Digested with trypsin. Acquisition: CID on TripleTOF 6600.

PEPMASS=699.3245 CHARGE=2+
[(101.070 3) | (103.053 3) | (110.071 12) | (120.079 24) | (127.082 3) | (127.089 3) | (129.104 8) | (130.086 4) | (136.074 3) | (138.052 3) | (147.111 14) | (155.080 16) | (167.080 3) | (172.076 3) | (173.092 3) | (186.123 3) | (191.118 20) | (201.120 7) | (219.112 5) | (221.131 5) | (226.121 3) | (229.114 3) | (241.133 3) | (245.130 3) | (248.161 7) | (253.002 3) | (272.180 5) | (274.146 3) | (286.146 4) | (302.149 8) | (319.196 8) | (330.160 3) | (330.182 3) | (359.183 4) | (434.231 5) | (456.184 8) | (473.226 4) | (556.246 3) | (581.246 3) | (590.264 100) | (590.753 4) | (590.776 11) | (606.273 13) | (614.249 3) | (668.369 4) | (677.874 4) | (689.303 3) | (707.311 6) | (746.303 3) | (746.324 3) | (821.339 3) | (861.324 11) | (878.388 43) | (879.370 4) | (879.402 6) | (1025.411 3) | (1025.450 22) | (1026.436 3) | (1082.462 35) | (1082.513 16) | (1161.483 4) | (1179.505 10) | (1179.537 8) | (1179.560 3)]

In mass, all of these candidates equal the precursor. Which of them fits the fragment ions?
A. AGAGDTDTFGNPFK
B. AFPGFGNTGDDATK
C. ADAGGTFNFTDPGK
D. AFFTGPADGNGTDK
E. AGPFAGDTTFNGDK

Answer B: AFPGFGNTGDDATK. Per candidate, the matched b and y ions number 1 for A, 12 for B, 1 for C, 4 for D and 3 for E.

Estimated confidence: 99%
Peak annotations: y1 147.111, y2 248.161, y3 319.196, y4 434.231, y6 606.273, y7 707.311, y9 878.388, y10 1025.450, y11 1082.462, y12 1179.537, y12²⁺ 590.264, b2 219.112, y1-NH3 130.086, y7-H2O 689.303, a2 191.118, internal PG 155.080, internal AT 173.092, internal FP 245.130, internal FPG 302.149, imm. F 120.079